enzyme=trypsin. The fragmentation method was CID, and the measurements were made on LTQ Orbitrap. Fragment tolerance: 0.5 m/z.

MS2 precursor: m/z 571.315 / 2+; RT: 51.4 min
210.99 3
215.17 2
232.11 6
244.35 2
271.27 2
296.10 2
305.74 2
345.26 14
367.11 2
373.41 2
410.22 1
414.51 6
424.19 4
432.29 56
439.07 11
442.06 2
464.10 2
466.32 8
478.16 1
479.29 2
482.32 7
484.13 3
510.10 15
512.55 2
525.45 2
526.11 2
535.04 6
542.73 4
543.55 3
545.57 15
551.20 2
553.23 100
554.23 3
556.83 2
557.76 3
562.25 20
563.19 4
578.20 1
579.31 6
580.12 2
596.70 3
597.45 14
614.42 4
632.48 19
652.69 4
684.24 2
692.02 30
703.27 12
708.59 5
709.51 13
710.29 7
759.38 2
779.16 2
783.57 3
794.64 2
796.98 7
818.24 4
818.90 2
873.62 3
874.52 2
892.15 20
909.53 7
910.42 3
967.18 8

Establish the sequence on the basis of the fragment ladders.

Neutral precursor mass: 1140.615 Da, from m/z 571.315 at charge 2+.

y ladder, starting at 19.018 for water plus a proton, read from the C-terminus:
y2 232.11: +213.09 = possibly G + R, or N + V (order not shown)
y3 345.26: +113.15 = L/I
y4 432.29: +87.03 = S
y6 632.48: +200.19 = possibly A + E, or L/I + S, or T + V (order not shown)
y7 703.27: +70.79 = A
y8 818.24: +114.97 = D
Step from the last y ion to MH+: 323.38 = possibly C(+57.02) + Y, or H + W (order not shown)

In the b series, reading runs from the N-terminus and begins at a proton (1.007):
b2 210.99: +209.98 = possibly L/I + P (order not shown)
b4 439.07: +228.08 = possibly D + L/I, or E + V, or M + P, or N + N (order not shown)
b5 510.10: +71.03 = A
b6 597.45: +87.35 = S
b(n) 967.18: +369.73 = an unassigned stretch
From: last b ion; to: whole peptide (MH+ - H2O); difference: 156.43 = R

b 210.99 plus y 818.24 differs from the neutral mass plus two protons by 113.40 = L/I
b 597.45 plus y 432.29 differs from the neutral mass plus two protons by 112.89 = L/I
b 967.18 plus y 232.11 differs from the neutral mass plus two protons by 56.66 = G

Combined: [gap 209.98]LDASLSLGR. These steps give only the mass of each gap. L stands for leucine or isoleucine, which have the same mass.

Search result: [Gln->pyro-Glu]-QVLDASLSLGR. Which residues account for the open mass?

The gap of 209.98 is [Gln->pyro-Glu]-QV, calculated 210.100.
Whole peptide: calculated 1140.614 Da, measured 1140.615.

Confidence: almost certain
Fragment assignments:
- b2, 210.99
- y2, 232.11
- y3, 345.26
- y4, 432.29
- b4, 439.07
- y9^2, 466.32
- b5, 510.10
- p-H2O^2, 562.25
- b6-H2O, 579.31
- b6, 597.45
- y6-H2O, 614.42
- y6, 632.48
- y7, 703.27
- y8, 818.24
- b10, 967.18